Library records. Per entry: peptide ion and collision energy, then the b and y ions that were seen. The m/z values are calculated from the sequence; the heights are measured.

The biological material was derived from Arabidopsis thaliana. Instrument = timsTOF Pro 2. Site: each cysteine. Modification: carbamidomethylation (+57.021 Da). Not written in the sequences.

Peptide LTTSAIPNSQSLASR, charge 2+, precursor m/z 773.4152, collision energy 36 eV
<peaks>
446.272 [100] = y4
474.256 [76] = b5
959.490 [74] = y9
333.188 [53] = y3
1072.575 [40] = y10
1230.644 [30] = y12
587.340 [29] = b6
1143.612 [26] = y11
</peaks>

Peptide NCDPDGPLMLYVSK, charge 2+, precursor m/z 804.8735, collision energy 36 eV
<peaks>
390.108 [100] = b3
659.209 [51] = b6
950.538 [47] = y8
1007.559 [45] = y9
1113.470 [41] = b10
496.277 [34] = y4
869.346 [28] = b8
609.361 [27] = y5
1334.666 [22] = y12
1219.639 [16] = y11
1000.386 [14] = b9
</peaks>

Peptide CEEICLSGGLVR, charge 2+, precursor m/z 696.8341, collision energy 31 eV
<peaks>
501.314 [100] = y5
290.081 [96] = b2
419.123 [91] = b3
692.238 [85] = b5
532.207 [68] = b4
274.187 [67] = y2
974.545 [61] = y9
444.293 [60] = y4
1103.588 [58] = y10
805.322 [57] = b6
861.461 [57] = y8
701.430 [48] = y7
892.354 [46] = b7
588.346 [44] = y6
387.271 [43] = y3
</peaks>

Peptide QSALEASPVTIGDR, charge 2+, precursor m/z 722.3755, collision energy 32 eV
<peaks>
400.219 [100] = b4
347.167 [72] = y3
287.135 [68] = b3
844.452 [66] = y8
460.251 [59] = y4
529.262 [51] = b5
1157.616 [51] = y11
600.299 [42] = b6
757.420 [33] = y7
1044.532 [33] = y10
915.489 [31] = y9
</peaks>

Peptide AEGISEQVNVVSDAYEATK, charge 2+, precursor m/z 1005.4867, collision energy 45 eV
<peaks>
458.225 [100] = b5
1196.579 [77] = y11
814.394 [72] = b8
587.267 [71] = b6
715.326 [57] = b7
611.304 [54] = y5
983.468 [50] = y9
1295.648 [50] = y12
1126.574 [46] = b11
884.400 [44] = y8
</peaks>

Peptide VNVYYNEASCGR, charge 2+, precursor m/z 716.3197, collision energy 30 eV
<peaks>
550.240 [100] = y5
956.389 [98] = y8
793.326 [69] = y7
313.187 [63] = b3
476.250 [52] = b4
679.283 [47] = y6
1119.452 [46] = y9
882.399 [44] = b7
639.314 [39] = b5
392.171 [38] = y3
1218.521 [36] = y10
</peaks>

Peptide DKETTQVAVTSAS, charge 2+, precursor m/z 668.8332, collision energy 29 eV
<peaks>
535.272 [100] = y6
365.167 [99] = y4
972.500 [87] = b9
634.341 [87] = y7
873.431 [64] = b8
1073.547 [58] = b10
575.267 [55] = b5
1160.579 [54] = b11
802.394 [31] = b7
</peaks>

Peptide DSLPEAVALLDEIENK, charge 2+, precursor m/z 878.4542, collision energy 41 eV
<peaks>
1214.663 [100] = y11
613.283 [99] = b6
1044.557 [94] = y9
1009.556 [90] = b10
390.198 [87] = y3
747.352 [81] = y6
632.325 [78] = y5
1440.758 [69] = y13
542.246 [68] = b5
316.150 [58] = b3
860.436 [58] = y7
1143.626 [52] = y10
973.520 [47] = y8
712.351 [36] = b7
783.388 [30] = b8
</peaks>

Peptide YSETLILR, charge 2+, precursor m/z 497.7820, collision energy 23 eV
<peaks>
514.371 [100] = y4
615.419 [89] = y5
481.193 [69] = b4
831.493 [65] = y7
744.461 [52] = y6
401.287 [43] = y3
</peaks>

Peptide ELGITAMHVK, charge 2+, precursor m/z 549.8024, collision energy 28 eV
<peaks>
686.365 [100] = y6
856.471 [74] = y8
514.287 [68] = b5
585.324 [63] = b6
514.281 [56] = y4
383.240 [55] = y3
585.318 [47] = y5
300.155 [45] = b3
799.449 [35] = y7
</peaks>

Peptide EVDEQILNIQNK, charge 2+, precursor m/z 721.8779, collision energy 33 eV
<peaks>
729.425 [100] = y6
616.341 [57] = y5
842.509 [45] = y7
970.568 [38] = y8
389.214 [34] = y3
1214.638 [27] = y10
601.246 [22] = b5
1054.542 [19] = b9
</peaks>